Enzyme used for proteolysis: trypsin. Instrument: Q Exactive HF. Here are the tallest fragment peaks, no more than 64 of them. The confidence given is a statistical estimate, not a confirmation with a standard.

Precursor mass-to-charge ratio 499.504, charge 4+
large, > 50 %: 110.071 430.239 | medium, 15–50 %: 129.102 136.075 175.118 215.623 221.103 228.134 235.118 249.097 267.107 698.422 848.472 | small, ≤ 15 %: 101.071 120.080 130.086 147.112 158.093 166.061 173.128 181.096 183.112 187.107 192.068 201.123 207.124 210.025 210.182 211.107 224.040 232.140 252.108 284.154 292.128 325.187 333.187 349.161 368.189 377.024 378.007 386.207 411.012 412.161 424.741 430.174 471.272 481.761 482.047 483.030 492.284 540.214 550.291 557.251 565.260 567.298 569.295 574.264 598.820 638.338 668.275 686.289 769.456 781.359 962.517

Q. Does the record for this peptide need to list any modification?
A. No reportable modification.

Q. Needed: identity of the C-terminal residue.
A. The residue is arginine (R).

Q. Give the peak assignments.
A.
ion	m/z
y1 +R	175.118
y2 +G	232.140
y3 +T	333.187
y4 +P	430.239
y4++	215.623
y5 +H	567.298
y5++	284.154
y6 +A	638.338
y8 +PL	848.472
y8++	424.741
y9 +N	962.517
y9++	481.761
y10++ +H	550.291
y11++ +P	598.820
b2 +EH	267.107
b3 +Y	430.174
b5 +QQ	686.289
b9++	574.264
y1-NH3	158.093
b2-H2O	249.097
b3-H2O	412.161
b4-H2O	540.214
b5-H2O	668.275
b6-H2O	781.359
b9-H2O++	565.260
int(PH-CO)	207.124
int(PH)	235.118
int(HN)	252.108
int(YQ)	292.128
int(NPL)	325.187
int(PHN)	349.161
immonium Q	101.071
immonium H	110.071
immonium Y	136.075

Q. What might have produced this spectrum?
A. EHYQQLPHNPLAHPTGR (confidence 0.99)